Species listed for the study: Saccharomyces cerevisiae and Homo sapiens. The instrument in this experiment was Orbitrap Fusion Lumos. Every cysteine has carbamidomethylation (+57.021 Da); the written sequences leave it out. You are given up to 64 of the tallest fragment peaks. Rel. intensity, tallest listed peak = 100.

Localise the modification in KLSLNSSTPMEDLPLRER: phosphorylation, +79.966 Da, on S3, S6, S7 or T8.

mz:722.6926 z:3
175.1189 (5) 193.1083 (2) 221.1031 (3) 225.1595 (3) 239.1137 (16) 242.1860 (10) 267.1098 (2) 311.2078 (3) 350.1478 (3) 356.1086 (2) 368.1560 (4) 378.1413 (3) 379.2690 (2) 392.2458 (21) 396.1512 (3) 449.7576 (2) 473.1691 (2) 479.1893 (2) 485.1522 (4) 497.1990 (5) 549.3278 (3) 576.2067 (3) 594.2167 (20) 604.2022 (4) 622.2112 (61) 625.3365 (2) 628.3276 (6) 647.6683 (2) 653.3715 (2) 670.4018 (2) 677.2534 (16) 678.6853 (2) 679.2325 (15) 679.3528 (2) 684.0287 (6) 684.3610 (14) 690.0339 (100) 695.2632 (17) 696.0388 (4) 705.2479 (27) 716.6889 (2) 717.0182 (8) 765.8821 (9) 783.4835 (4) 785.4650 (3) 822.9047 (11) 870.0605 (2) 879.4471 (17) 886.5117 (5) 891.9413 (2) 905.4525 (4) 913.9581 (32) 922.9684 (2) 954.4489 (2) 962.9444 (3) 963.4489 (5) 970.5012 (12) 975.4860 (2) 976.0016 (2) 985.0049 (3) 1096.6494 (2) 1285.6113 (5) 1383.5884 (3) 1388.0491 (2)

Compatible with y13++ at 765.8821, y14++ at 822.9047 and y15++ at 879.4471: S3. Not compatible: S6. The evidence from y13++ at 765.8821, y14++ at 822.9047 and y15++ at 879.4471 fits S3 and not S7. Looking at y13++ at 765.8821, y14++ at 822.9047 and y15++ at 879.4471, the match is with S3, not with T8. KLS[Phospho]LNSSTPMEDLPLRER, modified at S3.

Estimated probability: 99%
Interpreted peaks: 175.1189 y1+ | 225.1595 b2-NH3+ | 242.1860 b2+ | 311.2078 b3-H3PO4+ | 392.2458 y6++ | 449.7576 y7++ | 473.1691 internal-PMED | 628.3276 y10++ | 653.3715 y5-NH3+ | 670.4018 y5+ | 690.0339 p-H3PO4+++ | 716.6889 p-H2O+++ | 717.0182 p-NH3+++ | 765.8821 y13++ | 783.4835 y6+ | 822.9047 y14++ | 879.4471 y15++ | 913.9581 y16-H3PO4++ | 962.9444 y16++ | 963.4489 y16++ isotope | 970.5012 y17-H3PO4++ | 1285.6113 b12-H3PO4+ | 1383.5884 b12+